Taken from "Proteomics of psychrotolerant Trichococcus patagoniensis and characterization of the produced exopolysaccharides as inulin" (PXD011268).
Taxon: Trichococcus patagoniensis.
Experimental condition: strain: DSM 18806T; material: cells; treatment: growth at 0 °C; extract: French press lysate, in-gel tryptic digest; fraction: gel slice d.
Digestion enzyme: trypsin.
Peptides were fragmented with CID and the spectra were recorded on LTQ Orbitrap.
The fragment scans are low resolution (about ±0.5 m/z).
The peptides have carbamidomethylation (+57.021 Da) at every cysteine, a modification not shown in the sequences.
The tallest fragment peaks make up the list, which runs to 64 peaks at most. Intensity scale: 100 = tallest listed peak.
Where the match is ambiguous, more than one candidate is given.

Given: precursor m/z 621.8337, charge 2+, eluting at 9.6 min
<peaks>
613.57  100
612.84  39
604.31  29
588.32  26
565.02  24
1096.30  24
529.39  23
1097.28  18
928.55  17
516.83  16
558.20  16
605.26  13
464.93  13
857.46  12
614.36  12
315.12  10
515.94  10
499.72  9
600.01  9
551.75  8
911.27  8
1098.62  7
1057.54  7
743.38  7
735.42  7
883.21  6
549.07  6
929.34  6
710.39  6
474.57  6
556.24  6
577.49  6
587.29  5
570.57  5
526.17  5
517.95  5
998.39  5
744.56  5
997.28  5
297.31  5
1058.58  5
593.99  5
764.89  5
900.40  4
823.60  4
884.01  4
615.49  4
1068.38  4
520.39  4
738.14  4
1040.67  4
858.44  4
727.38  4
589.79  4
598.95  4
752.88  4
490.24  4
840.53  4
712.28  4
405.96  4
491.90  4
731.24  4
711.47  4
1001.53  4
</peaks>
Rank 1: NAEANNIRNVK (99%)
Modified residues: none
Monoisotopic mass: 1241.6476 Da
Intensity explained: 26%
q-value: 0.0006
Protein match: 16S rRNA m(2)G 1207 methyltransferase (C8U37_1114, A0A2T5IJC3)
Location: 102-112
Organism: Trichococcus patagoniensis
Neutral mass: 1241.653 Da
Residues the ladder does not order: N6-I7, R8-K11
Peak labels: 315.12 -> b3+ | 464.93 -> y8++ | 529.39 -> y9++ | 565.02 -> y10++ | 612.84 -> precursor-H2O++ | 727.38 -> b7+ | 743.38 -> y6+ | 840.53 -> y7-NH3+ | 857.46 -> y7+ | 858.44 -> y7+ 13C | 928.55 -> y8+ | 1057.54 -> y9+ | 1058.58 -> y9+ 13C